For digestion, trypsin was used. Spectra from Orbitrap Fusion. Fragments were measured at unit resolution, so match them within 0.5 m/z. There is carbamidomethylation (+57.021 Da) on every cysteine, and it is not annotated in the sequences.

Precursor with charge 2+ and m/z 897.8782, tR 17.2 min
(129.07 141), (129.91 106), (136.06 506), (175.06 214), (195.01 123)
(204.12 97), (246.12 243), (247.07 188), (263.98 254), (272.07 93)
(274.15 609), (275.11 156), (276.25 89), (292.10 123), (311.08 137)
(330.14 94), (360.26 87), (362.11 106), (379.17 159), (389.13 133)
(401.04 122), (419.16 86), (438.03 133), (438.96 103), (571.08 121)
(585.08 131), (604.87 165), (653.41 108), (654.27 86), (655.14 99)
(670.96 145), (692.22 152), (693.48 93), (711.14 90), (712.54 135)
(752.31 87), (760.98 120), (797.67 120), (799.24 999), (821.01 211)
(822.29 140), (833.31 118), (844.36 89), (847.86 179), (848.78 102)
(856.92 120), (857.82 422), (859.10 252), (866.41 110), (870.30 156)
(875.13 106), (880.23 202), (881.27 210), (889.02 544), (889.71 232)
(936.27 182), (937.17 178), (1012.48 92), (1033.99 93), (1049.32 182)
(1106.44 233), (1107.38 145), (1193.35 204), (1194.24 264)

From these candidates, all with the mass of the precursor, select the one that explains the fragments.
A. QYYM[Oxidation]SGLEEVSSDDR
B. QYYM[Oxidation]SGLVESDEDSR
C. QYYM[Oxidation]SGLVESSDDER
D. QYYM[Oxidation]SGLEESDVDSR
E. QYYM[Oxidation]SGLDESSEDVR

Choose E, QYYM[Oxidation]SGLDESSEDVR. Counting the matched b and y ions gives 9 for A, 10 for B, 10 for C, 9 for D and 14 for E.

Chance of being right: 0.99
Annotation: [(136.06, "immonium Y"), (175.06, "y1"), (263.98, "a2"), (274.15, "y2"), (292.10, "b2"), (389.13, "y3"), (438.03, "b3-NH3"), (585.08, "b4-NH3"), (670.96, "b5-H2O or y12++"), (692.22, "y6"), (752.31, "y13++"), (859.10, "b7"), (889.02, "precursor-H2O++"), (936.27, "y8"), (1049.32, "y9"), (1106.44, "y10"), (1107.38, "y10 isotope"), (1193.35, "y11")]